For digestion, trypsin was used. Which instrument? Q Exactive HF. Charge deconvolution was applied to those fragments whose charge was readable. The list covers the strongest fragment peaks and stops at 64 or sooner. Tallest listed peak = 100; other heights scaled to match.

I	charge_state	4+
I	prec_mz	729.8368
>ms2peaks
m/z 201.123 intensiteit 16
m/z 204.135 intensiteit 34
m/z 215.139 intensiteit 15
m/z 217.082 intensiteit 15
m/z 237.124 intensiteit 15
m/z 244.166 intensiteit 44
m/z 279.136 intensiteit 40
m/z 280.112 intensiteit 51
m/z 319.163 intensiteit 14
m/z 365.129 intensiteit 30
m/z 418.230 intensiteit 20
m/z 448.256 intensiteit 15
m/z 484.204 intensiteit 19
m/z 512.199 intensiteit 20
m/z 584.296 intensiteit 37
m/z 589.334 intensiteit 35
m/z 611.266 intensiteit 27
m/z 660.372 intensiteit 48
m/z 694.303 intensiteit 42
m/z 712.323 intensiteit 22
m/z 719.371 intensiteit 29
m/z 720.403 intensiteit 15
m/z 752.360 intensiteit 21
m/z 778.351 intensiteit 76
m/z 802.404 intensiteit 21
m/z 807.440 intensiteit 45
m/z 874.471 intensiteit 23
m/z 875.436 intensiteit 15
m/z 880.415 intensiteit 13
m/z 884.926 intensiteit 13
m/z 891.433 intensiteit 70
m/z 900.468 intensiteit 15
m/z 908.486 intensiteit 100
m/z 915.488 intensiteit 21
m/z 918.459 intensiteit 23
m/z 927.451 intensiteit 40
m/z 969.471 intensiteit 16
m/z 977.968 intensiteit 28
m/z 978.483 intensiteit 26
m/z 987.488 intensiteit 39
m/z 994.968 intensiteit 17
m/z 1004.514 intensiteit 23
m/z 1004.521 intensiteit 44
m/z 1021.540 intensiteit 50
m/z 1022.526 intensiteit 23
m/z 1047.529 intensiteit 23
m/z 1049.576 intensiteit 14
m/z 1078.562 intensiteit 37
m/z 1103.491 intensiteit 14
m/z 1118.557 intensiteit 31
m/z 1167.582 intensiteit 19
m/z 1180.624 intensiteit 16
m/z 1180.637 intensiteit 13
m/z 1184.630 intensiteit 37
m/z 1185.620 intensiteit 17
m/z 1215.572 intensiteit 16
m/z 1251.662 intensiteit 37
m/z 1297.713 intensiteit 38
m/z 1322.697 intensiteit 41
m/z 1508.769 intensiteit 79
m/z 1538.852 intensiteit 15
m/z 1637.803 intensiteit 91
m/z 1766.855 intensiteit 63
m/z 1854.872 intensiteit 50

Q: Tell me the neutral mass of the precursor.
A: 2915.318 Da [(m/z − 1.00728) × 4].

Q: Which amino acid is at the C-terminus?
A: K, lysine.

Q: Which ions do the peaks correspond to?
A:
204.135: y_2+
319.163: y_3+
418.230: y_4+
1049.576: y_10+
1180.624: y_11+
1251.662: y_12+
1322.697: y_13+
719.371: y_14++
1508.769: y_15+
1637.803: y_16+
1766.855: y_17+
927.451: y_18++
977.968: y_19++
365.129: b_3+
512.199: b_4+
611.266: b_5+
712.323: b_6+
969.471: y_19-NH3++
694.303: b_6-H2O+
280.112: a_2+
484.204: a_4+

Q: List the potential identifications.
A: C[Carbamidomethyl]FGFVTYSTSEEADAAMAARPHVVDGK (0.99)

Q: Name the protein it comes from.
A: Heterogeneous nuclear ribonucleoprotein A0b isoform X1 (hnrnpa0b, A0AC58H5Q9), residues 50 to 76.

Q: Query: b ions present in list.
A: b3, b4, b5 and b6.

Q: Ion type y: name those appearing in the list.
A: y2, y3, y4, y10, y11, y12, y13, y14, y15, y16, y17, y18 and y19.

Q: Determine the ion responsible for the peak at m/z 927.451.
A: m/z 927.451 is due to y_18++, that is, the last 18 residues (SEEADAAMAARPHVVDGK), charge 2+.